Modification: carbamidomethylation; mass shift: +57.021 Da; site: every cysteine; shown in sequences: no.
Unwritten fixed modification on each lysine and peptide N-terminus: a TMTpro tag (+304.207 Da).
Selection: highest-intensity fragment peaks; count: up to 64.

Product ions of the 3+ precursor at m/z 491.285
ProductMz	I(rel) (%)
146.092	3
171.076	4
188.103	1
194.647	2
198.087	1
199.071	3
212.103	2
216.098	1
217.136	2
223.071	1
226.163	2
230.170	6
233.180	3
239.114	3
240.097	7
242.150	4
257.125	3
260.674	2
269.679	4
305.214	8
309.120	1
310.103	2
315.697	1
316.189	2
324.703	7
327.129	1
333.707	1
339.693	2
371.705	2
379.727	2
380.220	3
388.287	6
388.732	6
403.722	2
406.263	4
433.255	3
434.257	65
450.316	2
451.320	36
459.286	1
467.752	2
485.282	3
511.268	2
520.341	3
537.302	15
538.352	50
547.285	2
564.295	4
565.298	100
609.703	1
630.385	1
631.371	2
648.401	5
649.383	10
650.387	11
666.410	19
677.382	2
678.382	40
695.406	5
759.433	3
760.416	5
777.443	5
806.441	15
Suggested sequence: EMLQQSK (prob. 0.99)
Calculated monoisotopic mass: 1470.8361 Da; Intensity explained: 82%; Cleavages seen: 6 of 6; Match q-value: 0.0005; Residues whose order the peaks leave open: none
Marked peaks: int(QS-CO) at 188.103 | int(QS-H2O) at 198.087 | int(QS) at 216.098 | y1 2+ at 226.163 | int(LQ) at 242.150 | int(QQ) at 257.125 | y2-H2O 2+ at 260.674 | y2 2+ at 269.679 | whole tag at 305.214 | y3-H2O 2+ at 324.703 | y3 2+ at 333.707 | y4-H2O 2+ at 388.732 | a1 at 406.263 | b1 at 434.257 | y1 at 451.320 | precursor-H2O 3+ at 485.282 | y2-H2O at 520.341 | a2 at 537.302 | y2 at 538.352 | b2-H2O at 547.285 | b2 at 565.298 | y3-H2O at 648.401 | y3-NH3 at 649.383 | a3 at 650.387 | y3 at 666.410 | b3 at 678.382 | y4-NH3 at 777.443 | b4 at 806.441

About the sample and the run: Sample from Homo sapiens. Recorded for this sample: run type: fraction series; material: spinal cord tissue; extract: high-pH reversed-phase peptide fraction; fraction: 87. Protease used: trypsin. Spectra were recorded on Orbitrap Astral using HCD fragmentation.